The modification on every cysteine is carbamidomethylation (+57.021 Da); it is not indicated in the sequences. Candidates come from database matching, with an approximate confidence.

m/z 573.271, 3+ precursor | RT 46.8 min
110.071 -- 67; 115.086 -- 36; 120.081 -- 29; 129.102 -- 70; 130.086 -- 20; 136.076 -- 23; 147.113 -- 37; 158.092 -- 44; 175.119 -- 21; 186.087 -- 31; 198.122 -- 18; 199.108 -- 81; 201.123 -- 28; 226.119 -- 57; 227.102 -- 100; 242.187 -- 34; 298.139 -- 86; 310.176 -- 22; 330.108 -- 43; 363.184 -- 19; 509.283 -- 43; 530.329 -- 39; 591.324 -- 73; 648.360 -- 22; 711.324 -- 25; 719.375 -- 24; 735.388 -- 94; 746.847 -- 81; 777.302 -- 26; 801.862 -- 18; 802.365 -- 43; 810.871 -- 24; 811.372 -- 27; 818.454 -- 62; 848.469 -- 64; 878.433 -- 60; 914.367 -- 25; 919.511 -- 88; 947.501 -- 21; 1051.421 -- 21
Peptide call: PQASGLLHHCCFYK (near certain, 99%)
Modified residues: only the fixed ones; Formula: C76H112N22O20S2; Intensity explained: 36%; Bonds covered: 8 of 13; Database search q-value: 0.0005; Observed mass: 1716.791 Da; Peptide ends: one end was not made by the enzyme; Residues the ladder does not order: S4-L7, C10-F12
Marked peaks:
746.85 y12^2+
129.10 y1-H2O
110.07 immonium H
226.12 b2
802.37 y13-NH3^2+
147.11 y1
120.08 immonium F
811.37 y13^2+ isotope
777.30 y5
914.37 y6
711.32 y11^2+
810.87 y13^2+
136.08 immonium Y
310.18 y2
1051.42 y7
130.09 y1-NH3
801.86 y13-H2O^2+
198.12 a2

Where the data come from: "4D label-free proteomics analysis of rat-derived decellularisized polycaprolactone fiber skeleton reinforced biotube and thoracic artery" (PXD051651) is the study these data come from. The sample was obtained from Rattus norvegicus. Sample conditions: material: decellularized polycaprolactone fiber reinforced biotube. Digestion was done with trypsin. Setup: Orbitrap Fusion, HCD.